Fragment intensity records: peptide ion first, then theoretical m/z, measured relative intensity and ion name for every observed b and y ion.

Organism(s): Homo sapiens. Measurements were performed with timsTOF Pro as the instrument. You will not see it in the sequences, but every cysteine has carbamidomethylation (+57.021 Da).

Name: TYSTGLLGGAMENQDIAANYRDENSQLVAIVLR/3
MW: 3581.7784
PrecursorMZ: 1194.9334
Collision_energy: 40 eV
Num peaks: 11
623.304 75 b6
670.461 54 y6
736.388 27 b7
793.409 82 b8
850.430 86 b9
895.481 100 y15++
921.468 77 b10
966.518 44 y17++
1112.679 57 y10
1201.625 86 y21++
1424.206 96 y26++

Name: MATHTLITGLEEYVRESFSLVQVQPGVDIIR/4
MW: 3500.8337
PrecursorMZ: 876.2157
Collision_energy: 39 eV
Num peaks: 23
385.232 66 y7++
401.287 24 y3
449.261 36 y8++
516.314 41 y4
542.239 30 b5
562.825 29 y10++
584.805 4 b11++
615.382 23 y5
649.326 23 b12++
655.323 18 b6
672.404 24 y6
768.407 28 b7
769.457 100 y7
897.515 46 y8
922.964 43 b16++
996.584 15 y9
1039.560 29 b10
1083.530 29 b19++
1124.642 26 y10
1140.073 54 b20++
1168.603 12 b11
1189.607 31 b21++
1223.711 24 y11

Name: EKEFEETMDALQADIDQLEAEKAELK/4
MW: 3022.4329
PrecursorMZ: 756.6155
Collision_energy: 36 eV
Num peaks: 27
258.145 31 b2
260.197 72 y2
359.211 6 y6++
387.187 61 b3
460.277 71 y4
534.256 96 b4
579.822 69 y10++
588.372 100 y5
637.335 42 y11++
663.298 96 b5
693.877 42 y12++
751.391 38 y13++
786.909 92 y14++
788.451 62 y7
792.341 62 b6
850.939 34 y15++
893.389 35 b7
917.494 53 y8
933.409 49 b16++
942.999 83 y17++
1024.429 57 b8
1030.578 55 y9
1139.456 50 b9
1158.636 24 y10
1210.493 35 b10
1273.663 26 y11
1323.577 35 b11

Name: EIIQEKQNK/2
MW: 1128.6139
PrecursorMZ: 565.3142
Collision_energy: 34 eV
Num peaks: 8
243.134 91 b2
389.214 69 y3
517.309 100 y4
613.319 68 b5
741.414 24 b6
869.473 8 b7
887.495 56 y7
983.516 40 b8

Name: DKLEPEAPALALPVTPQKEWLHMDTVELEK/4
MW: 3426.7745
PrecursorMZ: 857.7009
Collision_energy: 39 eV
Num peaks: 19
244.129 26 b2
357.213 47 b3
389.239 100 y3
476.243 50 b9++
486.256 22 b4
518.282 17 y4
532.785 37 b10++
568.303 33 b11++
624.845 37 b12++
783.388 5 b7
880.441 22 b8
941.972 21 y15++
951.478 29 b9
1042.030 33 y17++
1064.562 28 b10
1090.556 20 y18++
1101.525 27 y9
1135.599 14 b11
1248.683 24 b12

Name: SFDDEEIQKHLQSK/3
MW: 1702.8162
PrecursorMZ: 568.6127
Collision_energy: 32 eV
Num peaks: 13
350.135 34 b3
362.203 39 y3
475.287 44 y4
555.817 58 y9++
612.346 100 y5
620.338 48 y10++
677.852 41 y11++
735.365 60 y12++
735.847 63 b12++
740.441 28 y6
808.899 5 y13++
868.500 50 y7
1110.627 31 y9

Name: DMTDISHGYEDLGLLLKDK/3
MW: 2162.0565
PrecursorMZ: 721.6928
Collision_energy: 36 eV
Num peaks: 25
247.075 30 b2
390.235 26 y3
429.177 31 b8++
450.300 37 y8++
463.149 31 b4
503.319 65 y4
572.335 100 y10++
576.233 39 b5
616.403 74 y5
663.265 32 b6
682.377 35 y12++
729.487 40 y6
750.906 53 y13++
774.338 22 b14++
786.508 64 y7
794.422 50 y14++
850.965 46 y15++
857.346 43 b8
908.478 58 y16++
959.002 54 y17++
1014.619 20 y9
1020.409 19 b9
1149.452 34 b10
1264.479 20 b11
1363.747 4 y12

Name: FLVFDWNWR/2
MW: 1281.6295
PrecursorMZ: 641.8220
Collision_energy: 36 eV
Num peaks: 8
261.160 69 b2
360.228 29 b3
361.198 17 y2
475.241 30 y3
661.320 61 y4
776.347 43 y5
923.416 91 y6
1022.484 100 y7

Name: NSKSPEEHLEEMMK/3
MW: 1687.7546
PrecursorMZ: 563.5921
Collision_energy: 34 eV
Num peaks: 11
322.156 79 b6++
417.209 9 b4
455.207 32 b8++
636.784 13 y10++
640.791 61 b11++
667.279 46 y5
706.312 100 b12++
772.347 54 b7
780.363 52 y6
787.863 51 y13++
1046.464 63 y8